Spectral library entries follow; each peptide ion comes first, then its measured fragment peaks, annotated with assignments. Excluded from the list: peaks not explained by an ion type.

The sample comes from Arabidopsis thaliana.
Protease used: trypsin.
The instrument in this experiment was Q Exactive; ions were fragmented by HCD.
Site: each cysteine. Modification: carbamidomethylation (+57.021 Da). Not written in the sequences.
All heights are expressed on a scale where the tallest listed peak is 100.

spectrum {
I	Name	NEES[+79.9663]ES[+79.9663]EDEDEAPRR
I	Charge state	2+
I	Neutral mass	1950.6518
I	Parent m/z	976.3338
# Peak m/z,Intensity,ion
175.12,4,y1
244.09,2,b2
428.27,5,y3
499.31,5,y4
593.26,2,y10-H3PO4++
628.35,6,y5
657.78,4,y11-H3PO4++
741.28,3,y12-H3PO4++
872.42,4,y7
910.31,2,y14-H2O++
927.34,100,prec-H3PO4++
967.82,9,prec-NH3++
987.45,3,y8
1116.49,2,y9
}
How sure: secure, 99%

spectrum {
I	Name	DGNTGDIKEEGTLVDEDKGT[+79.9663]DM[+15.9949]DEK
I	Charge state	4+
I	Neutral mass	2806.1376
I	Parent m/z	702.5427
# Peak m/z,Intensity,ion
258.14,19,y2-H2O
269.09,17,b3-H2O
276.16,44,y2
287.10,35,b3
388.15,35,b4
456.71,13,b9-H2O++
465.72,16,b9++
538.22,15,y4
609.27,15,b12++
632.22,12,y10++
640.75,12,y11-H3PO4++
641.26,14,y11-H3PO4++ iso1
653.24,11,y5
655.28,22,b7-H2O
689.73,73,y11++
698.05,63,prec-H2O++++
698.29,87,prec-NH3++++
698.54,100,prec-NH3++++ iso1
707.28,15,y12-CH4SO++
739.27,99,y12++
749.99,27,y19+++
750.33,43,y19+++ iso1
788.34,11,y20+++
793.31,11,y7-H3PO4
795.82,33,y13++
807.34,67,y21+++
841.02,60,y22+++
874.86,27,y15++
879.04,20,y23+++
1003.89,21,y17++
1217.54,12,b12
}
How sure: secure, 99%

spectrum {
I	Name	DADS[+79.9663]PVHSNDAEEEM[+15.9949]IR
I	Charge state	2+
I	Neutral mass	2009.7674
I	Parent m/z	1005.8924
# Peak m/z,Intensity,ion
175.12,8,y1
288.20,3,y2
435.24,2,y3
468.17,3,b5-H3PO4
564.28,3,y4
567.24,5,b6-H3PO4
641.79,3,y11-CH4SO++
664.78,2,y11-H2O++
665.28,2,y11-H2O++ iso1
673.79,10,y11++
676.30,2,y5-NH3
693.33,4,y5
704.30,6,b7-H3PO4
739.85,6,y13-CH4SO++
771.85,23,y13++
791.33,2,b8-H3PO4
802.28,5,b7
806.36,6,y14-H3PO4++
829.41,3,y7-CH4SO
846.34,3,y14-H2O++
855.35,10,y14++
863.87,4,y15-H3PO4++
893.41,6,y7
899.39,5,y16-H3PO4++
912.86,3,y15++
956.90,100,prec-H3PO4++
973.89,25,prec-CH4SO++
996.89,13,prec-H2O++
997.38,18,prec-NH3++
1003.36,2,b9
1008.43,2,y8
1020.41,3,b10-H3PO4
1058.48,2,y9-CH4SO
1118.37,3,b10
1122.47,5,y9
1145.51,7,y10-CH4SO
1209.51,16,y10
1220.49,2,b12-H3PO4
1282.57,7,y11-CH4SO
1346.57,11,y11
}
How sure: secure, 99%